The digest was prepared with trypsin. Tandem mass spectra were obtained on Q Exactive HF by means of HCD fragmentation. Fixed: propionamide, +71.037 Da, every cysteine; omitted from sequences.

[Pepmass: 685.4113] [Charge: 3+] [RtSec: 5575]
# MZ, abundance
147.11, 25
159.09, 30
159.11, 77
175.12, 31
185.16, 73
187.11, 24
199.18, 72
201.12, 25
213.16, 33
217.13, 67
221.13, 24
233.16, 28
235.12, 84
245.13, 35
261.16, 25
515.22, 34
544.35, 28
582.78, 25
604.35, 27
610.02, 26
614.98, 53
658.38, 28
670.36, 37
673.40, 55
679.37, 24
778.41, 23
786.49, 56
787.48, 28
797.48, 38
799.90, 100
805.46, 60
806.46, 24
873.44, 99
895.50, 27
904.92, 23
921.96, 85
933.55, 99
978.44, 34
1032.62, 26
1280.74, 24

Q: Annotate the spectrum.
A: y1 at 147.11, y4 at 544.35, y5 at 673.40, y6 at 786.49, y7 at 933.55, y8 at 1032.62, y10 at 1280.74, y13^2 at 797.48, y15^3 at 610.02, a2 at 199.18

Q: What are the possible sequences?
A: LIPHTVLTFVFLEQLRK
Posterior probability: 0.99
Close rivals: none in contention